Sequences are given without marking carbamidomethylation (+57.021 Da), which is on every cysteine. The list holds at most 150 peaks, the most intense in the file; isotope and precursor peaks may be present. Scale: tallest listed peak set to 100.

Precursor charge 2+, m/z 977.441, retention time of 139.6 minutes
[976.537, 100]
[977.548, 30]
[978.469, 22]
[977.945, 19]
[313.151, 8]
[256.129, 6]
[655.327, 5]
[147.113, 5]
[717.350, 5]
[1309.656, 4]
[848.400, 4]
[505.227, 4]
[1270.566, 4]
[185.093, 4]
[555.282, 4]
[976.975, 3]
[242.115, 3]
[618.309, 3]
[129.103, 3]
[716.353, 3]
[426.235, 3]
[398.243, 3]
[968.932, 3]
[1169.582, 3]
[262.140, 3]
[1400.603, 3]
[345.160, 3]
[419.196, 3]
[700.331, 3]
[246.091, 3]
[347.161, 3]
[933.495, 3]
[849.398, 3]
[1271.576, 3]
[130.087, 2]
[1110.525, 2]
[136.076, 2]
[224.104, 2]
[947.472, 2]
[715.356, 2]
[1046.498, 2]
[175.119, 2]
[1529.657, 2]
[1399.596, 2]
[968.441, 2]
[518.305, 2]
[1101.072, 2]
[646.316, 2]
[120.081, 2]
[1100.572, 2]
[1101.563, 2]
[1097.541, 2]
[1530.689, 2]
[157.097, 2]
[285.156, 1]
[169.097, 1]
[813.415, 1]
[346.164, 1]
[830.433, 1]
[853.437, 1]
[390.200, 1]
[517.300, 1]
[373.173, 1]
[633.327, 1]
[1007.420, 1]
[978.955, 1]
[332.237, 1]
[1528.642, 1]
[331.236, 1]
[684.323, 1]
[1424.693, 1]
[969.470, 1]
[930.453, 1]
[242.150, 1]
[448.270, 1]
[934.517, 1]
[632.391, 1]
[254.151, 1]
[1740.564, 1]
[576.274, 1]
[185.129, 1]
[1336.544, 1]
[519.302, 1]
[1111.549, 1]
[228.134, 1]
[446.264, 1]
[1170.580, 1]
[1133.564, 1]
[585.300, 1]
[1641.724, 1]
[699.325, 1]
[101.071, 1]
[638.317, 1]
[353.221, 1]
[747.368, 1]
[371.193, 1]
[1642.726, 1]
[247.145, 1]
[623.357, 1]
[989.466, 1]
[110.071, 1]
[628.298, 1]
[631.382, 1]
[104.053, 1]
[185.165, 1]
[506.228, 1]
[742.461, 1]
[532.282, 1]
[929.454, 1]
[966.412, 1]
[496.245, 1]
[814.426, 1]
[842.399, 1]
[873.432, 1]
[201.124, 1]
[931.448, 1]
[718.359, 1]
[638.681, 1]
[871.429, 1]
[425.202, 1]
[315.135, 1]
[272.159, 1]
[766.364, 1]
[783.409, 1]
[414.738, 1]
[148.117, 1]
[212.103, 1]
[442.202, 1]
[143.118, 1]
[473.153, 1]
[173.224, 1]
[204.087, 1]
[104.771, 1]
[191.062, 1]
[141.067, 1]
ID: PSGALEECYVTEIDQDK, 99%
Formula: C82H128N20O33S | Calculated mass: 1952.8673 Da | Species: Homo sapiens | Measured neutral mass: 1952.867 Da | Stretches of unproven order: P1-S2, T11-E12
Peak assignments:
- y_1, 147.113
- y_2, 262.140
- y_3, 390.200
- y_4, 505.227
- y_5, 618.309
- y_7, 848.400
- y_8, 947.472
- y_9, 1110.525
- y_10, 1270.566
- y_11, 1399.596
- y_12, 1528.642
- y_13, 1641.724
- b_2, 185.093
- b_3, 242.115
- b_4, 313.151
- b_5, 426.235
- b_6, 555.282
- b_7, 684.323
- b_9, 1007.420
- y_1-H2O, 129.103
- y_1-NH3, 130.087
- y_3-NH3, 373.173
- y_8-H2O, 929.454
- y_8-NH3, 930.453
- b_3-H2O, 224.104
- a_2, 157.097
- a_4, 285.156
- a_5, 398.243
- parent-H2O++, 968.441
- parent-NH3++, 968.932
- int GAL, 242.150
- int GALE, 371.193
- imm. Q, 101.071
- imm. Y, 136.076
- y_1 M+1, 148.117
- y_4 M+1, 506.228
- y_7 M+1, 849.398
- y_10 M+1, 1271.576
- y_11 M+1, 1400.603
- y_13 M+1, 1642.726

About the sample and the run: The sample analysed here came from Homo sapiens. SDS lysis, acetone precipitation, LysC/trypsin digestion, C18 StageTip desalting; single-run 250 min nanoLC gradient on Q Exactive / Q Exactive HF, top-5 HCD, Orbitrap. Recorded for this sample: material: cell line; strain: DOV13. The data were collected using HCD fragmentation.